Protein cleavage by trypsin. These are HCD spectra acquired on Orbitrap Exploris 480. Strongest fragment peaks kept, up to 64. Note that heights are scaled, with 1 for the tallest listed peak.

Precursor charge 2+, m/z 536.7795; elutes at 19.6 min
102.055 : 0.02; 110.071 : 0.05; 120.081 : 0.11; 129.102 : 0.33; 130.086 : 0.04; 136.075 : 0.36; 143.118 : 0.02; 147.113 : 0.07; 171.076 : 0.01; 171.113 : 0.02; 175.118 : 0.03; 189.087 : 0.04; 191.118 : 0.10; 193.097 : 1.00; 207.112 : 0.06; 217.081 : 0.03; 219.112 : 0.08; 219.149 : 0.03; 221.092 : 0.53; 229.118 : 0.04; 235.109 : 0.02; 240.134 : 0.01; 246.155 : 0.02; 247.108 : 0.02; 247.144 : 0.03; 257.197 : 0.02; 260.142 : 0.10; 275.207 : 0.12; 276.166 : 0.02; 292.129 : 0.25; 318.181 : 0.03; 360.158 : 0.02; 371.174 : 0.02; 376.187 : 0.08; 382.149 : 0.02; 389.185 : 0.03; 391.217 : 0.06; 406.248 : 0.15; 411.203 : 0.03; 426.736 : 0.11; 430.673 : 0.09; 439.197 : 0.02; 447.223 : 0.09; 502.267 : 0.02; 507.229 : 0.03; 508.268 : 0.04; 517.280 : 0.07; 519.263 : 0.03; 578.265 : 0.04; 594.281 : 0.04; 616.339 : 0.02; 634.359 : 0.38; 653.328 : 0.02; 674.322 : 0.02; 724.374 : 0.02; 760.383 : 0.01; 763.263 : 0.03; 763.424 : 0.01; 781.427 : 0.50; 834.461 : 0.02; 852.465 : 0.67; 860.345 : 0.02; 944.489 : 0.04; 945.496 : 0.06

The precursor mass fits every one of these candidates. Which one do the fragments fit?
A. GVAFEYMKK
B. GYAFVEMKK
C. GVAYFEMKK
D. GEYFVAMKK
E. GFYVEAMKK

B, namely GYAFVEMKK.

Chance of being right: 0.99
Peak annotations:
immonium E 102.055
immonium F 120.081
y1-H2O+ 129.102
y1-NH3+ 130.086
immonium Y 136.075
y1+ 147.113
internal AF-CO 191.118
a2+ 193.097
internal YA-CO 207.112
internal AF 219.112
internal FV-CO 219.149
b2+ 221.092
internal VE 229.118
internal YA 235.109
internal FV 247.144
y2-H2O+ 257.197
internal MK 260.142
y2+ 275.207
b3+ 292.129
internal AFV 318.181
internal VEM 360.158
internal EMK-H2O 371.174
internal FVE 376.187
internal EMK 389.185
y6++ 391.217
y3+ 406.248
a4+ 411.203
y7++ 426.736
b4+ 439.197
internal AFVE 447.223
internal FVEM 507.229
y8++ 508.268
y4-H2O+ 517.280
y5+ 634.359
y6+ 781.427
y7-H2O+ 834.461
y7+ 852.465